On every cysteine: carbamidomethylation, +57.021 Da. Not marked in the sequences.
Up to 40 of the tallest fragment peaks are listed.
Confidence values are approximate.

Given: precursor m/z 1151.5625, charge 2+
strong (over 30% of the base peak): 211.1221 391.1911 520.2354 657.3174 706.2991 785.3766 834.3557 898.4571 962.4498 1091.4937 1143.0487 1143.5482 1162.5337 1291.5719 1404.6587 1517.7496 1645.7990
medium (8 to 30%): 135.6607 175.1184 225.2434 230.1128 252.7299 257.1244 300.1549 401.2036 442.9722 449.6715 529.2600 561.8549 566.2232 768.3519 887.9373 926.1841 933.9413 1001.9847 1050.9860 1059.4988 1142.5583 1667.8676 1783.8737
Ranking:
1. LADTQQQLIEAEKQADESER: near certain
Modifications: none; Monoisotopic mass: 2301.1084 Da; Precursor mass error: +0.9 ppm; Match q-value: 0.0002; Protein match: Tropomyosin-like (LOC116303629, A0A6P8IPS3); Residues: 64-83; Order not shown by the fragments: L1-A2, S18-E19
Fragment assignments: 175.1184 [y1], 230.1128 [internal-TQ], 257.1244 [internal-QQ], 300.1549 [b3], 391.1911 [y3], 401.2036 [b4], 520.2354 [y4], 529.2600 [b5], 657.3174 [b6], 706.2991 [y6], 768.3519 [b7-NH3], 785.3766 [b7], 834.3557 [y7], 898.4571 [b8], 962.4498 [y8], 1001.9847 [y17²⁺], 1050.9860 [y18-NH3²⁺], 1059.4988 [y18²⁺], 1091.4937 [y9], 1142.5583 [prec-H2O²⁺], 1143.0487 [prec-NH3²⁺], 1143.5482 [prec-NH3²⁺ M+1], 1162.5337 [y10], 1291.5719 [y11], 1404.6587 [y12], 1517.7496 [y13], 1645.7990 [y14], 1667.8676 [b15]

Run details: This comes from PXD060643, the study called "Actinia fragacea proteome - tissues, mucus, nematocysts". The specimen is from Actinia fragacea. Experimental condition: material: nematocysts; extract: SDT buffer protein extract, trypsin digest. Peptides were generated by digestion with trypsin. Instrument | Q Exactive HF.